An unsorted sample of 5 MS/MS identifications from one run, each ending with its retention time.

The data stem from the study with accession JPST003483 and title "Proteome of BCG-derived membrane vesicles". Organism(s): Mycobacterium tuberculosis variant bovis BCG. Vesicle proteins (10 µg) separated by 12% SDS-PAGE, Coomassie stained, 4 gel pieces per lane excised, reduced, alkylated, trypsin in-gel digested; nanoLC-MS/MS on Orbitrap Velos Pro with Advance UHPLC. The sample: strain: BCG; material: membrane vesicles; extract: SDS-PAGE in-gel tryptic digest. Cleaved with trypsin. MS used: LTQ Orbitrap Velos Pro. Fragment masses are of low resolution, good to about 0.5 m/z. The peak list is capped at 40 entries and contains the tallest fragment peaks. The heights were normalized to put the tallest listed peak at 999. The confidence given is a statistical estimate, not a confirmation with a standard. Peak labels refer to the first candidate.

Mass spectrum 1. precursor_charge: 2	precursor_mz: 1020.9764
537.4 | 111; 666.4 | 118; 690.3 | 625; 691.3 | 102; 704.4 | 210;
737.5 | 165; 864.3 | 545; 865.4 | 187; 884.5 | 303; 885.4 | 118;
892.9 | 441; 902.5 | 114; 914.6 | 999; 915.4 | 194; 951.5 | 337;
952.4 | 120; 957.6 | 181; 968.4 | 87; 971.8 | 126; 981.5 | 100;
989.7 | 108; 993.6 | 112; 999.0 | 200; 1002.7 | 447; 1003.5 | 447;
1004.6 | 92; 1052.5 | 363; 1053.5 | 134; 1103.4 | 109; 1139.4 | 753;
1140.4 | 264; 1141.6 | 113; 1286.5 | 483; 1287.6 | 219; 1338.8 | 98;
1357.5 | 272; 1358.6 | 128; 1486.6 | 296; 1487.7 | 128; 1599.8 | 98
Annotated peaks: 537.4 b6-H2O, 666.4 b7-H2O, 690.3 y6, 691.3 y6 isotope, 737.5 b8-H2O, 864.3 y7, 865.4 y7 isotope, 884.5 b9-H2O, 885.4 b9-H2O isotope, 902.5 b9, 951.5 y8, 952.4 y8 isotope, 1052.5 y9, 1053.5 y9 isotope, 1139.4 y10, 1140.4 y10 isotope, 1286.5 y11, 1287.6 y11 isotope, 1357.5 y12, 1358.6 y12 isotope, 1486.6 y13, 1487.7 y13 isotope, 1599.8 y14
ID: LGTGLIEAFSTSC[+71.0371]PNC[+57.0215]SGR
Assignment confidence: 90%
Next best: none
Elution time: 34.0 minutes

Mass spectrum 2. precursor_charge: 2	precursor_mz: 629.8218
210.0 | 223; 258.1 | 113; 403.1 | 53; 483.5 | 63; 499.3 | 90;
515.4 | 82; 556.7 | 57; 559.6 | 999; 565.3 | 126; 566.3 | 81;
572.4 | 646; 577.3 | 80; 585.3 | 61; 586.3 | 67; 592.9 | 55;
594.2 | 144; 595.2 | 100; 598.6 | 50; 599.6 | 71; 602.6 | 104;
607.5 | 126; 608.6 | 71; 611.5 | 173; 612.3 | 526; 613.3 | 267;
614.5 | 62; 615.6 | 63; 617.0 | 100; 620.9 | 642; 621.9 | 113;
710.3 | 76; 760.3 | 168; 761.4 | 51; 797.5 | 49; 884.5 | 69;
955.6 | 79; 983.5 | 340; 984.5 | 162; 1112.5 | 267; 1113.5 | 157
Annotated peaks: 258.1 y2-H2O, 499.3 b4, 515.4 y9^2+, 572.4 y10^2+, 620.9 precursor-H2O^2+, 710.3 b6, 760.3 y7, 761.4 y7 isotope, 797.5 b7, 884.5 b8, 955.6 a9, 983.5 b9, 984.5 b9 isotope, 1112.5 b10, 1113.5 b10 isotope
ID: DNLRPNSSVEK
Assignment confidence: 99%
Next best: none
Elution time: 18.7 minutes

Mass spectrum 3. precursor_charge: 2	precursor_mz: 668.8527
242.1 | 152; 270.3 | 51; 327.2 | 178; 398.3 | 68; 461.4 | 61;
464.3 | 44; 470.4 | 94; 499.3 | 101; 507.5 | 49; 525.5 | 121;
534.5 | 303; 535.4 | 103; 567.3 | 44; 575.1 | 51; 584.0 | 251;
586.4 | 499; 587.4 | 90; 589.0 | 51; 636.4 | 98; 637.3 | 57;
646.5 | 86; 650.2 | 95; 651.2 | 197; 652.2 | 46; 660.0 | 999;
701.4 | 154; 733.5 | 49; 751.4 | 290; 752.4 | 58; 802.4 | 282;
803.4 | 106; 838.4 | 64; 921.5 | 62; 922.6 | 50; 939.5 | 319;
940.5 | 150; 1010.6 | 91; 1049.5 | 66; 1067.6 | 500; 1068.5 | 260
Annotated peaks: 242.1 a2, 327.2 b3, 398.3 b4, 461.4 y8-H2O^2+, 470.4 y8^2+, 499.3 y4, 507.5 a5, 525.5 b10^2+ or y10-H2O^2+, 534.5 y10^2+, 535.4 b5, 584.0 y11^2+, 586.4 y5, 587.4 y5 isotope, 636.4 b6, 660.0 precursor-H2O^2+, 701.4 y6, 733.5 b7-H2O, 751.4 b7, 752.4 b7 isotope, 802.4 y7, 803.4 y7 isotope, 838.4 b8, 921.5 y8-H2O, 939.5 y8, 940.5 y8 isotope, 1010.6 y9, 1067.6 y10, 1068.5 y10 isotope
ID: [+57.0215]-IVGAHTDSPNLR
Assignment confidence: 85%
Next best: none
Elution time: 20.9 minutes

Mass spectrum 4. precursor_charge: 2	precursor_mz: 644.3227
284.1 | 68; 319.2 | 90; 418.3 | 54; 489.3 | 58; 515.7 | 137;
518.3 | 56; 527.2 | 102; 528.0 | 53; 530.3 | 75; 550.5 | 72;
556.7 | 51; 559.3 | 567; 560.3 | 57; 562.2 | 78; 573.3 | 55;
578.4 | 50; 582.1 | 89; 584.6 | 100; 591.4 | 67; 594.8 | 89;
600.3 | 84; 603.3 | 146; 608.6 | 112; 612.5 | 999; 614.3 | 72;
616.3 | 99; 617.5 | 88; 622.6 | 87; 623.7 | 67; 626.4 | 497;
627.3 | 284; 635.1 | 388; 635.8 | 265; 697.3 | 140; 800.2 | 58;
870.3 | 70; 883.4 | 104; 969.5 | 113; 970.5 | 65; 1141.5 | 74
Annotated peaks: 319.2 y3, 418.3 y4, 489.3 y5, 515.7 y10^2+, 559.3 y11^2+, 573.3 b6-H2O, 591.4 b6, 616.3 y12^2+, 635.1 precursor-H2O^2+, 697.3 y7, 870.3 b9, 883.4 y9, 969.5 b10, 970.5 b10 isotope, 1141.5 b12
ID: GLSM[+15.9949]GEHAAVTAK
Assignment confidence: 99%
Next best: none
Elution time: 19.1 minutes

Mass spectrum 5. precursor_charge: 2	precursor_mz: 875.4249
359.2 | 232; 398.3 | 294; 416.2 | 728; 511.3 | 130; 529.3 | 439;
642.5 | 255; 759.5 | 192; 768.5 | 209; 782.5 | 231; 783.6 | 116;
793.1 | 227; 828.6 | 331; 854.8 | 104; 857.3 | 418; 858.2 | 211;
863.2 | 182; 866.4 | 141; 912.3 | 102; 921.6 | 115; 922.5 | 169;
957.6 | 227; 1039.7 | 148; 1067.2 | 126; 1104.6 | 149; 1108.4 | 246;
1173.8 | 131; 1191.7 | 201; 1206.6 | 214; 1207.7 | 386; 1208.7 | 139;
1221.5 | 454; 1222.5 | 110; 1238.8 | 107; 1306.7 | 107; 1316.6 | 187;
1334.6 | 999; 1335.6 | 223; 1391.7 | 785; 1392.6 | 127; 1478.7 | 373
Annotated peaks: 359.2 y3, 398.3 y4-H2O, 416.2 y4, 511.3 y5-H2O, 529.3 y5, 642.5 y6, 759.5 y13-H2O^2+, 768.5 y13^2+, 828.6 y7, 866.4 precursor-H2O^2+, 922.5 b8, 957.6 y8, 1104.6 y9, 1108.4 b9, 1191.7 y10, 1221.5 b10, 1222.5 b10 isotope, 1306.7 y11, 1316.6 b11-H2O, 1334.6 b11, 1335.6 b11 isotope, 1391.7 b12, 1392.6 b12 isotope, 1478.7 b13
ID: DVQTDSFEWLIGSPR
Assignment confidence: 99%
Next best: none
Elution time: 38.9 minutes